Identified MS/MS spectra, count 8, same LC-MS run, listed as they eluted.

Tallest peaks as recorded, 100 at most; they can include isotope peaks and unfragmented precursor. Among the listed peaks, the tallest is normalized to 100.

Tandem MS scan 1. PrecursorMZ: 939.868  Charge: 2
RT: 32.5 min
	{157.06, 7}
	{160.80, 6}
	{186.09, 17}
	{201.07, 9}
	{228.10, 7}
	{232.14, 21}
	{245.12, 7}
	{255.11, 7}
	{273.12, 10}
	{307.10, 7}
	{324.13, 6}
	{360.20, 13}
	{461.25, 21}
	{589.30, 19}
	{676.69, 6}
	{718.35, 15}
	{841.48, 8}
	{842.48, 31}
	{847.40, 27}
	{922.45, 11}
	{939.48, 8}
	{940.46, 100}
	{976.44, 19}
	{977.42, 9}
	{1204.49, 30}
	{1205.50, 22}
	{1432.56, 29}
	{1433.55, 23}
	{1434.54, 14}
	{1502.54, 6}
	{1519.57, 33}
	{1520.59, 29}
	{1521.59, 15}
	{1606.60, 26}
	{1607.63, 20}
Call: GGASSSC[+125.0477]C[+125.0477]EEEQTQGR
How sure: 0.90
Peak identities: b3 at 186.09 | y2 at 232.14 | a4 at 245.12 | b4-H2O at 255.11 | b4 at 273.12 | y3 at 360.20 | y4 at 461.25 | y5 at 589.30 | y6 at 718.35 | y7 at 847.40 | y8 at 976.44 | y9 at 1204.49 | y9 M+1 at 1205.50 | y10 at 1432.56 | y10 M+1 at 1433.55 | y10 M+2 at 1434.54 | y11-NH3 at 1502.54 | y11 at 1519.57 | y12 at 1606.60

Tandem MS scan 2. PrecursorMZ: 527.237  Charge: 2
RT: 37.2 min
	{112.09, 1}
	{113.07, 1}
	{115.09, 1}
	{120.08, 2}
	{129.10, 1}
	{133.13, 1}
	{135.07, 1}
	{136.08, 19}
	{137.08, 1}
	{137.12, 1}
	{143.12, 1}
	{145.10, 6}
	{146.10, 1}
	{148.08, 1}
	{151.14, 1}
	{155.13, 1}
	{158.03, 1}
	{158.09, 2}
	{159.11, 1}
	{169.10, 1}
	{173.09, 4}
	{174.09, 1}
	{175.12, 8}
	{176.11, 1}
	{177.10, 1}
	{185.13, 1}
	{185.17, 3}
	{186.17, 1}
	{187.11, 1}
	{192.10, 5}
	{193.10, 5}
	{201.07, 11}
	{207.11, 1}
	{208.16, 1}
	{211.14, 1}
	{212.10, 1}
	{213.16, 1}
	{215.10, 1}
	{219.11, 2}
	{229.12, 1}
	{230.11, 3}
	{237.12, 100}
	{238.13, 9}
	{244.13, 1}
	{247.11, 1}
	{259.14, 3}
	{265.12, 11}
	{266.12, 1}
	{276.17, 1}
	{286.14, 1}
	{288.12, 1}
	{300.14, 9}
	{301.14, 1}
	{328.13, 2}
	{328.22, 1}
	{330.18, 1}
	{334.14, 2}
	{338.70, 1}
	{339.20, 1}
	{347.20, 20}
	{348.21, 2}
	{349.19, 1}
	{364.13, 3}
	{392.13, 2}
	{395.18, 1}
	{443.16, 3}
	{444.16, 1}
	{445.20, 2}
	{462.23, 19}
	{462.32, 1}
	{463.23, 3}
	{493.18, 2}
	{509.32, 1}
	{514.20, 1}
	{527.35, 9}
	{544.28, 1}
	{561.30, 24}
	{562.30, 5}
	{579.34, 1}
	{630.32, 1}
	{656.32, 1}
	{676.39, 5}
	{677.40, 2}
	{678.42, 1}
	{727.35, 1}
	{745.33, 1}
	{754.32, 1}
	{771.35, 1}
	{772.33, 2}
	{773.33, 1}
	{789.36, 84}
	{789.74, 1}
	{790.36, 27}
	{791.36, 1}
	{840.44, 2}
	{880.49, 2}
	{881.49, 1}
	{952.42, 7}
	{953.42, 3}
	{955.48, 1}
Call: TYC[+125.0477]VDATR
How sure: 0.90
Peak identities: imm R-NH3 at 112.09 | imm Y at 136.08 | imm Y M+1 at 137.08 | AT-CO internal at 145.10 | AT-CO internal M+1 at 146.10 | y1-NH3 at 158.09 | AT internal at 173.09 | y1 at 175.12 | VD-CO internal at 187.11 | VD internal at 215.10 | a2 at 237.12 | a2 M+1 at 238.13 | b2-H2O at 247.11 | y2-NH3 at 259.14 | b2 at 265.12 | b2 M+1 at 266.12 | y2 at 276.17 | VDA internal at 286.14 | DAT internal at 288.12 | C[+125.0477]V-CO internal at 300.14 | C[+125.0477]V-CO internal M+1 at 301.14 | C[+125.0477]V internal at 328.13 | y3-NH3 at 330.18 | y3 at 347.20 | y3 M+1 at 348.21 | YC[+125.0477]-CO internal at 364.13 | YC[+125.0477] internal at 392.13 | y6++ at 395.18 | C[+125.0477]VD internal at 443.16 | C[+125.0477]VD internal M+1 at 444.16 | y4-NH3 at 445.20 | y4 at 462.23 | y4 M+1 at 463.23 | b3 at 493.18 | C[+125.0477]VDA internal at 514.20 | y5-NH3 at 544.28 | y5 at 561.30 | y5 M+1 at 562.30 | y6-H2O at 771.35 | y6-NH3 at 772.33 | y6 at 789.36 | y6 M+1 at 790.36 | y6 M+2 at 791.36 | y7 at 952.42 | y7 M+1 at 953.42

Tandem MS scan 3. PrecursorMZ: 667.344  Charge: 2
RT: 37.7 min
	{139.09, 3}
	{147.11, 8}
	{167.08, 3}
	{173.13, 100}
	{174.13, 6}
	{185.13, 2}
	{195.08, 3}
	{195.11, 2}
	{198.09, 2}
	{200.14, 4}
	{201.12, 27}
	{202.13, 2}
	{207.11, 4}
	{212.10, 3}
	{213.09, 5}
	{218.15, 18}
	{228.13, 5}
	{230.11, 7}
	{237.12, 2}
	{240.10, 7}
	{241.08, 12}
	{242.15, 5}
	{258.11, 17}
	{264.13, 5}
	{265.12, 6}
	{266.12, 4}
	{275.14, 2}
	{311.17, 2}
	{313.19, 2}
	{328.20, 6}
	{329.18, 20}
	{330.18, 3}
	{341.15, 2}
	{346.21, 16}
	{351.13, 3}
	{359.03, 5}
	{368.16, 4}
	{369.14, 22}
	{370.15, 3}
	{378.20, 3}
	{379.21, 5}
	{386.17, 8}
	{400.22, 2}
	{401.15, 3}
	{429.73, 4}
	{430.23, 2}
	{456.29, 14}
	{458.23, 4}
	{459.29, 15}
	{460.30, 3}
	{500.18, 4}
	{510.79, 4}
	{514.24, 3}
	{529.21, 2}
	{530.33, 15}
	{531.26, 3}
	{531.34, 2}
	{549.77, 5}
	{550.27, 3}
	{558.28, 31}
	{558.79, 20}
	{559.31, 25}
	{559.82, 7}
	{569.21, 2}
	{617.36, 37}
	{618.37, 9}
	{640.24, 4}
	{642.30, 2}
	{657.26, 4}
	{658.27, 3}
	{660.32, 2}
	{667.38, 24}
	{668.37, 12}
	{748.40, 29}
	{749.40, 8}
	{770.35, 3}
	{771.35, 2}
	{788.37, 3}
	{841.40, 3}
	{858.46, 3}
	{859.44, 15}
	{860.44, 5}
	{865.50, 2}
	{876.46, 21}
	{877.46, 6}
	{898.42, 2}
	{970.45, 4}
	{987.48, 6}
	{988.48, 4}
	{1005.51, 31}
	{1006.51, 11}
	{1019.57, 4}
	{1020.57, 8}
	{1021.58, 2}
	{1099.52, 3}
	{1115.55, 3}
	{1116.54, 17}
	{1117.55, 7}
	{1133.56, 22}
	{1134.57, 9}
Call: TVQEQMSALQAK
How sure: 0.99
Peak identities: y1 at 147.11 | a2 at 173.13 | a2 M+1 at 174.13 | AL internal at 185.13 | y2-H2O at 200.14 | b2 at 201.12 | b2 M+1 at 202.13 | y2 at 218.15 | VQ internal at 228.13 | QE-CO internal at 230.11 | QE-H2O internal at 240.10 | LQ internal at 242.15 | QE internal at 258.11 | b3-H2O at 311.17 | ALQ internal at 313.19 | y3-H2O at 328.20 | b3 at 329.18 | b3 M+1 at 330.18 | y3 at 346.21 | QEQ-H2O internal at 368.16 | QEQ internal at 386.17 | SALQ internal at 400.22 | y8-H2O++ at 429.73 | a4 at 430.23 | b4 at 458.23 | y4 at 459.29 | y4 M+1 at 460.30 | y5 at 530.33 | y5 M+1 at 531.34 | y10-H2O++ at 558.28 | y6 at 617.36 | y6 M+1 at 618.37 | y7 at 748.40 | y7 M+1 at 749.40 | y8-H2O at 858.46 | y8-NH3 at 859.44 | y8-NH3 M+1 at 860.44 | y8 at 876.46 | y8 M+1 at 877.46 | y9 at 1005.51 | y9 M+1 at 1006.51 | b10-NH3 at 1099.52 | y10-H2O at 1115.55 | b10 at 1116.54 | b10 M+1 at 1117.55 | y10 at 1133.56 | y10 M+1 at 1134.57

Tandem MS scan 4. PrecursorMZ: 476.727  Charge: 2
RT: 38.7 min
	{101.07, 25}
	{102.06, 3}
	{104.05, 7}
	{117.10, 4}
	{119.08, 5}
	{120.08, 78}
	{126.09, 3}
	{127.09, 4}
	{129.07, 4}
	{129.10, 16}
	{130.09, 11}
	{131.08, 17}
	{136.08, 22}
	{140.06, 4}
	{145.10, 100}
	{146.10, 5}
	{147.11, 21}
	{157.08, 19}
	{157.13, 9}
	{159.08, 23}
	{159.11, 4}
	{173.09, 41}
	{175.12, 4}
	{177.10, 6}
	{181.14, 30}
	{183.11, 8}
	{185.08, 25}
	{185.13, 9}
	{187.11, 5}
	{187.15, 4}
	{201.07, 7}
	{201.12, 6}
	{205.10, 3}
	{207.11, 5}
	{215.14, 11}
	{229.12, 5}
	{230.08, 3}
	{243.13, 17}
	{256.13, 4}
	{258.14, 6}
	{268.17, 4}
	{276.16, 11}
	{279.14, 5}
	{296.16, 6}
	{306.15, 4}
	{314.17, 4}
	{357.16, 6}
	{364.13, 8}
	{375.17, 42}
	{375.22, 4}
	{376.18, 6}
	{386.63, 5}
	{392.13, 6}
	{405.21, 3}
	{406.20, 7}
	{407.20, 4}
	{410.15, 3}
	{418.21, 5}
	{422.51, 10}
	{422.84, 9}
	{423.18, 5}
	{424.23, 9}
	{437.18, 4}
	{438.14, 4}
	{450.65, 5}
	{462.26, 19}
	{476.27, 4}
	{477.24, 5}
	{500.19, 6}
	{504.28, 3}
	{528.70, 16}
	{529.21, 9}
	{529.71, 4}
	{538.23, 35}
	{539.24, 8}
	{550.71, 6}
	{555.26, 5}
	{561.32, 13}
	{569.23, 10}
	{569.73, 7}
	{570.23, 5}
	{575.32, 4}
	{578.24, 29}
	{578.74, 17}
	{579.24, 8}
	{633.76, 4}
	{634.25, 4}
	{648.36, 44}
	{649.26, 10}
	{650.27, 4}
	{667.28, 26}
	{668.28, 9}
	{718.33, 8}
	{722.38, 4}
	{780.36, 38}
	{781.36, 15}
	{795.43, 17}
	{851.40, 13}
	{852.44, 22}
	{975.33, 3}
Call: TALEYC[+125.0477]K
How sure: 0.90
Peak identities: imm E at 102.06 | y1-H2O at 129.10 | y1-NH3 at 130.09 | imm Y at 136.08 | a2 at 145.10 | a2 M+1 at 146.10 | y1 at 147.11 | b2 at 173.09 | b3-H2O at 268.17 | ALE internal at 314.17 | y2-H2O at 357.16 | y2 at 375.17 | LEY internal at 406.20 | y3 at 538.23 | y3 M+1 at 539.24 | LEYC[+125.0477] internal at 634.25 | y4-H2O at 649.26 | y4 at 667.28 | y4 M+1 at 668.28 | y5 at 780.36 | y5 M+1 at 781.36 | y6 at 851.40
Likely interfering peptide: TGFSVSVEK, 2+, precursor 477.25. Ions: b2 at 159.08 | y2 at 276.16 | b3 at 306.15 | y3 at 375.22 | y4 at 462.26 | y5 at 561.32 | y6 at 648.36 | y7 at 795.43

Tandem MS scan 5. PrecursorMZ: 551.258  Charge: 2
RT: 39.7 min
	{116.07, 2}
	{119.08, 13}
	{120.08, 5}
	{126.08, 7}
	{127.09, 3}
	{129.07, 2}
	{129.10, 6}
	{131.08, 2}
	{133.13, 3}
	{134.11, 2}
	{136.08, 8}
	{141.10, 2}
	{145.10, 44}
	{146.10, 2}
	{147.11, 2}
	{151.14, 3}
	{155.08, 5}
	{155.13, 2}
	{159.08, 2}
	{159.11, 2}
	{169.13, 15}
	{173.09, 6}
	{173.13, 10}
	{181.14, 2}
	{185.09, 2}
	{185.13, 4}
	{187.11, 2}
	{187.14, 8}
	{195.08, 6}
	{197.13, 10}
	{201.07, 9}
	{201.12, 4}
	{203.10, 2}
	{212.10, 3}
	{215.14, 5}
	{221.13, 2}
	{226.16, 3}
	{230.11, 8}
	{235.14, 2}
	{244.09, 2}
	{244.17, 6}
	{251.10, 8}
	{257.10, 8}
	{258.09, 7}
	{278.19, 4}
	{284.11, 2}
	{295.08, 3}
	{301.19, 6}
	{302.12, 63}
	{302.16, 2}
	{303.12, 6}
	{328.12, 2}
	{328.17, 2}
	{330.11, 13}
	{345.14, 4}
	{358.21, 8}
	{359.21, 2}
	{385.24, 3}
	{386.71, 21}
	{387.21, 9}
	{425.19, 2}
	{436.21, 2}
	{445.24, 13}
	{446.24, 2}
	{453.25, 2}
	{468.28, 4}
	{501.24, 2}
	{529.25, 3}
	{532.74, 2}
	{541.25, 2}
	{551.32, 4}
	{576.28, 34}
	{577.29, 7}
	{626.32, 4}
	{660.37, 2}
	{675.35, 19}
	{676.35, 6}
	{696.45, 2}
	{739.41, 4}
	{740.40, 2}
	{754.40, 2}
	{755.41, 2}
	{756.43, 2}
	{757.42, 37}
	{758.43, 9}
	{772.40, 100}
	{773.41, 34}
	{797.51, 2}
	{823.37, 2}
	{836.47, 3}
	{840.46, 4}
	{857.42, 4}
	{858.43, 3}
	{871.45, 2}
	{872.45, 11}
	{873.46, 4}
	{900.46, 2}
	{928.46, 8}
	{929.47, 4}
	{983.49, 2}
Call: TC[+125.0477]PVMSGGPK
How sure: 0.90
Peak identities: GP-CO internal at 127.09 | y1-H2O at 129.10 | y1 at 147.11 | GP internal at 155.08 | PV-CO internal at 169.13 | PV internal at 197.13 | GGP internal at 212.10 | y2-H2O at 226.16 | y2 at 244.17 | y3 at 301.19 | a2 at 302.12 | a2 M+1 at 303.12 | PVM internal at 328.17 | b2 at 330.11 | y4 at 358.21 | y4 M+1 at 359.21 | y8++ at 386.71 | y8++ M+1 at 387.21 | y5 at 445.24 | y5 M+1 at 446.24 | PVMSGG internal at 529.25 | y6 at 576.28 | y6 M+1 at 577.29 | y7 at 675.35 | y7 M+1 at 676.35 | y8 at 772.40 | y8 M+1 at 773.41

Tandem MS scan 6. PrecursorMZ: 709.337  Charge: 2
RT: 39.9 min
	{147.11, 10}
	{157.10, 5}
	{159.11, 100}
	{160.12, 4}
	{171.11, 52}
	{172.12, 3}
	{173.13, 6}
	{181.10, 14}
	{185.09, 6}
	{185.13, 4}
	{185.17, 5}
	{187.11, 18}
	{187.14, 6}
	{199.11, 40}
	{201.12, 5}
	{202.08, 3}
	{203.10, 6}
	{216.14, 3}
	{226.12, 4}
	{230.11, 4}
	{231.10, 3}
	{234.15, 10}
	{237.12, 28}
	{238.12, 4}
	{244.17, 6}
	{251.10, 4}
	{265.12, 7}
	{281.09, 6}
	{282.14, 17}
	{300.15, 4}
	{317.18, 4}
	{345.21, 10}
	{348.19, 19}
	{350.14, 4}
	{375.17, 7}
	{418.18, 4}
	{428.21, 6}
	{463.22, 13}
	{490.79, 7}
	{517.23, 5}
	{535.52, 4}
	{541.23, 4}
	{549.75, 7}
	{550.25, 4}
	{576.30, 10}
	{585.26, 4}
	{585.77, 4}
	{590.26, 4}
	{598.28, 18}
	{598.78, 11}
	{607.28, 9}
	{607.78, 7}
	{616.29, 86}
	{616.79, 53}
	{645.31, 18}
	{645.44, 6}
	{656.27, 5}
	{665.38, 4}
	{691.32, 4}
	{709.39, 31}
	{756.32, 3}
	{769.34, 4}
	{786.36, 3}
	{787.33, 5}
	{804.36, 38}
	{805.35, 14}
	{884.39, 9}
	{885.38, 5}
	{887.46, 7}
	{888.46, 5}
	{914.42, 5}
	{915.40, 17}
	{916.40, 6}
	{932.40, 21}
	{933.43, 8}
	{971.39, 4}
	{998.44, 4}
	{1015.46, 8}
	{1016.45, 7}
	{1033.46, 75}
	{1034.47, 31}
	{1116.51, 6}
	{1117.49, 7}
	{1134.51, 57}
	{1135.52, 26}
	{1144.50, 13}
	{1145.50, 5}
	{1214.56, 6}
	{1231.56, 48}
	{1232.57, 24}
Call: SVPTTQC[+125.0477]LDNSK
How sure: 0.90
Peak identities: y1 at 147.11 | a2 at 159.11 | a2 M+1 at 160.12 | PT-CO internal at 171.11 | PT-CO internal M+1 at 172.12 | PT-H2O internal at 181.10 | TT-H2O internal at 185.09 | b2 at 187.11 | PT internal at 199.11 | NS internal at 202.08 | TT internal at 203.10 | y2-H2O at 216.14 | TQ internal at 230.11 | y2 at 234.15 | y3 at 348.19 | PTTQ internal at 428.21 | y4 at 463.22 | y8++ at 517.23 | y5 at 576.30 | y10-H2O++ at 607.28 | y10-H2O++ M+1 at 607.78 | y10++ at 616.29 | y10++ M+1 at 616.79 | PTTQC[+125.0477] internal at 656.27 | y6-NH3 at 787.33 | y6 at 804.36 | y7-NH3 at 915.40 | y7-NH3 M+1 at 916.40 | y7 at 932.40 | y8-H2O at 1015.46 | y8-NH3 at 1016.45 | y8 at 1033.46 | y8 M+1 at 1034.47 | y9-H2O at 1116.51 | y9-NH3 at 1117.49 | y9 at 1134.51 | y9 M+1 at 1135.52 | y10 at 1231.56 | y10 M+1 at 1232.57

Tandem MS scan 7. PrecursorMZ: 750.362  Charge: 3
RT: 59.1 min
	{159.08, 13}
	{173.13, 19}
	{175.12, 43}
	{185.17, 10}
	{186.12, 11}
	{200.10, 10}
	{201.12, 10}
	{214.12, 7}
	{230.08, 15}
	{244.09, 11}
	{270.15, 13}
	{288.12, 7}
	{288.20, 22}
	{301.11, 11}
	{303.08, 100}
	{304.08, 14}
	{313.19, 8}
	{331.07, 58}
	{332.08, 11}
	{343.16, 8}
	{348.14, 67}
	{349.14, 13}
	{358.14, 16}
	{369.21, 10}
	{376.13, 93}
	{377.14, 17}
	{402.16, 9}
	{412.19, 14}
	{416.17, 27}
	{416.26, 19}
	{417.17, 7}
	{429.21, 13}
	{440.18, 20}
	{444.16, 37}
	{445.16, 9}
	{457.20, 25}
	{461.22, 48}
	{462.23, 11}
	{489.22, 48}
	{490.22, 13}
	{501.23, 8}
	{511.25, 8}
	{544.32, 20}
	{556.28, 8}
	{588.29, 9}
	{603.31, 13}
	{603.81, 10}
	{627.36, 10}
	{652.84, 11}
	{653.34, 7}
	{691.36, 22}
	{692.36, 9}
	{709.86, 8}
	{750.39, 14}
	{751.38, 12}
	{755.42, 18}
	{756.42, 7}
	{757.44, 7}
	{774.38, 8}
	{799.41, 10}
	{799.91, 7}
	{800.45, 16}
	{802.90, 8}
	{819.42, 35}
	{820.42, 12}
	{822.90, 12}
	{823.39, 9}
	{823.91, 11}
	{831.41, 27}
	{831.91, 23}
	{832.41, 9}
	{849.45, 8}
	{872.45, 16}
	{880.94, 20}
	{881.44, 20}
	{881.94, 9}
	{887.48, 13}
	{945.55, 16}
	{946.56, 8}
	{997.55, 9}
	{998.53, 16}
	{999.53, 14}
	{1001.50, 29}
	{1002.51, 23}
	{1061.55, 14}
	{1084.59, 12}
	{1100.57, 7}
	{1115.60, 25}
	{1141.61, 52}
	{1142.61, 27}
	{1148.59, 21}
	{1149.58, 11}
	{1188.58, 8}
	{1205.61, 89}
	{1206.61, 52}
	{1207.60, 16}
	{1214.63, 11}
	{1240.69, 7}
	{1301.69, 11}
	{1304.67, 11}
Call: C[+125.0477]FIVGADNVGSK[+114.0429]QM[+15.9949]QQIR
How sure: 0.90
Peak identities: y1 at 175.12 | NV-CO internal at 186.12 | NV internal at 214.12 | DN internal at 230.08 | GAD internal at 244.09 | y2 at 288.20 | ADN internal at 301.11 | VGAD internal at 343.16 | a2 at 348.14 | a2 M+1 at 349.14 | GADN internal at 358.14 | b2 at 376.13 | b2 M+1 at 377.14 | y3 at 416.26 | a3 at 461.22 | a3 M+1 at 462.23 | b3 at 489.22 | b3 M+1 at 490.22 | y4 at 544.32 | b4 at 588.29 | y9++ at 603.31 | y9++ M+1 at 603.81 | y5-CH4SO at 627.36 | y10++ at 652.84 | y10++ M+1 at 653.34 | y5 at 691.36 | y5 M+1 at 692.36 | y11++ at 709.86 | y6-CH4SO at 755.42 | y14-CH4SO++ at 799.41 | y14-CH4SO++ M+1 at 799.91 | y13++ at 802.90 | y6 at 819.42 | y6 M+1 at 820.42 | y14-NH3++ at 822.90 | y14-NH3++ M+1 at 823.39 | y14++ at 831.41 | y14++ M+1 at 831.91 | y14++ M+2 at 832.41 | y15++ at 880.94 | y15++ M+1 at 881.44 | y15++ M+2 at 881.94 | y7 at 1061.55 | y8-CH4SO at 1084.59 | y9-CH4SO at 1141.61 | y9-CH4SO M+1 at 1142.61 | y8 at 1148.59 | y8 M+1 at 1149.58 | y9-NH3 at 1188.58 | y9 at 1205.61 | y9 M+1 at 1206.61 | y10 at 1304.67

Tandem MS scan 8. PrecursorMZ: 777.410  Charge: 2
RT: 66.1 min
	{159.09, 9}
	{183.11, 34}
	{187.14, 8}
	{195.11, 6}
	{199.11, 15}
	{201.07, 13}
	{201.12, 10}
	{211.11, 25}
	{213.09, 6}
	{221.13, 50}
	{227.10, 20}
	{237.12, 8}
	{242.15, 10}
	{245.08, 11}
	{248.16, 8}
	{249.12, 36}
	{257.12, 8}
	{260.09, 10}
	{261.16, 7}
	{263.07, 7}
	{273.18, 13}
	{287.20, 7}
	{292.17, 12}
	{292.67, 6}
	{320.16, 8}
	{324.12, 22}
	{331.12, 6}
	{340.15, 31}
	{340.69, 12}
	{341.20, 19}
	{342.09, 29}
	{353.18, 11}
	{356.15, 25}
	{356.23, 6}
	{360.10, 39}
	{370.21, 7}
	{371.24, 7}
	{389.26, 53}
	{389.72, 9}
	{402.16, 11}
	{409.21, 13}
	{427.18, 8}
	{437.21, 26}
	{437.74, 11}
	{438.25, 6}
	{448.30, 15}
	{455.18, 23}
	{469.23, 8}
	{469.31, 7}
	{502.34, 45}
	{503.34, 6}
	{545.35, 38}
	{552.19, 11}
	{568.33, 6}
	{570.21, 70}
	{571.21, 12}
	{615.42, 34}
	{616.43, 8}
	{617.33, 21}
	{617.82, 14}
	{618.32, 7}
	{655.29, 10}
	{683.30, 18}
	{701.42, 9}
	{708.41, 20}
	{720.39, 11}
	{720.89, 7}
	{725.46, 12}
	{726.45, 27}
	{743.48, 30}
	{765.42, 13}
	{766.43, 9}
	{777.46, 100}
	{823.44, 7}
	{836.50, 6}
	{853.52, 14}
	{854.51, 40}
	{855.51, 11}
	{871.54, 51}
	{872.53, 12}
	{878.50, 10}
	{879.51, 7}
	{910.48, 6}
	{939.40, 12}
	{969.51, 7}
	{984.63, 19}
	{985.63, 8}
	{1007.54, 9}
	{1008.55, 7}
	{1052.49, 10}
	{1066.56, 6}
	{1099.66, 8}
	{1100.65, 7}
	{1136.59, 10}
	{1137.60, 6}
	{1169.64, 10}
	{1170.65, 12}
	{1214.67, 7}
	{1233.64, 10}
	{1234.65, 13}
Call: (pyro)-QVEDDIQQLLK(gg)K
How sure: 0.85
Runners-up: (pyro)-QVEDDIQQLLKK(gg), 0.15
Localization is not certain.
Peak identities, assuming the first: a2 at 183.11 | b2 at 211.11 | b3 at 340.15 | EDD-H2O internal at 342.09 | EDD internal at 360.10 | IQQ internal at 370.21 | y2-H2O at 371.24 | y2 at 389.26 | a4 at 427.18 | b4 at 455.18 | y3 at 502.34 | y3 M+1 at 503.34 | b5-H2O at 552.19 | b5 at 570.21 | b5 M+1 at 571.21 | y4 at 615.42 | y4 M+1 at 616.43 | a6 at 655.29 | b6 at 683.30 | y5-NH3 at 726.45 | y5 at 743.48 | y6-NH3 at 854.51 | y6-NH3 M+1 at 855.51 | y6 at 871.54 | b8 at 939.40 | y7 at 984.63 | y7 M+1 at 985.63 | b9 at 1052.49 | y8 at 1099.66 | y9 at 1214.67
Likely interfering peptide: TFAPEEISAM(ox)VLTK, 2+, precursor 776.90. Ions: y2 at 248.16 | b2 at 249.12 | b3 at 320.16 | y7 at 765.42 | y9 at 1007.54 | y10 at 1136.59 | y11 at 1233.64

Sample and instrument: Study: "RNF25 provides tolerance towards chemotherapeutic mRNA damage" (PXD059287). Organism: Homo sapiens. The study asks how cells tolerate RNA damage caused by the chemotherapeutic nucleoside analogue azacytidine, and identifies RNF25 as a resistance factor and GCN1/GCN2 as mediators of the integrated stress response. Triple-SILAC-labelled HAP1 cells of different genotypes (control AAVS, RNF25, GCN1 or GCN2 knockout) were treated with cytidine or azacytidine for 4 hours. Labels were pooled, and ubiquitylome (diGly) and phosphoproteome enrichments were analysed. Recorded for this sample: strain: HAP1; material: cells; dose: 5 µM; time: 4 hours; extract: diGly (ubiquitin remnant) peptide enrichment. Enzymatic digestion was performed using trypsin. Acquisition: HCD on Q Exactive Plus.